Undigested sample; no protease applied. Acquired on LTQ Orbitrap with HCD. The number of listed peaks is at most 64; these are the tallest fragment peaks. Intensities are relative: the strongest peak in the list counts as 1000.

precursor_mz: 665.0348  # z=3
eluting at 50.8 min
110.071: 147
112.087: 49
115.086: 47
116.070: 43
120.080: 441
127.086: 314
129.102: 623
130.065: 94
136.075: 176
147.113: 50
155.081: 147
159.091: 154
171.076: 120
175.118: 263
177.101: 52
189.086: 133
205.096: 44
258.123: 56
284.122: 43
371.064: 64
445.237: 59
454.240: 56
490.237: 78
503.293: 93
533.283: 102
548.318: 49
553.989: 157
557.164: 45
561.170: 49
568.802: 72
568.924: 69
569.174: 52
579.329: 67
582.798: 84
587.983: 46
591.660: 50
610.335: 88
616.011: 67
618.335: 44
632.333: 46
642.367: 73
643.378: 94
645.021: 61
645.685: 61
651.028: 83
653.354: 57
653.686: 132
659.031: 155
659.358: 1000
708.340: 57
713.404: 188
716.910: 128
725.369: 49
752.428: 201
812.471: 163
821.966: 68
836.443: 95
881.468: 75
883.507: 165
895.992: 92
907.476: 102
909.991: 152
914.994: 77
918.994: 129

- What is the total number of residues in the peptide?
  17 residues.

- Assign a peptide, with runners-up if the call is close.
  FGERAFKAWAVARLSQR (99%)

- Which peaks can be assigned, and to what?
  immonium R-NH3 at 112.087, immonium F at 120.080, immonium W at 159.091, y1 at 175.118, a2 at 177.101, b2 at 205.096, int(AW) at 258.123, b8-H2O^2 at 445.237, b8^2 at 454.240, b4 at 490.237, y4 at 503.293, int(FKAW) at 533.283, y14^3 at 553.989, y10^2 at 579.329, b10^2 at 582.798, y16^3 at 616.011, b11^2 at 632.333, y5-NH3 at 642.367, y11^2 at 643.378, precursor-H2O^3 at 659.031, precursor-NH3^3 at 659.358, b6 at 708.340, y6-NH3 at 713.404, y12^2 at 716.910, y13^2 at 752.428, y7-NH3 at 812.471, y14-NH3^2 at 821.966, b7 at 836.443, y8-NH3 at 883.507, b8 at 907.476, b16^2 at 909.991, y16-NH3^2 at 914.994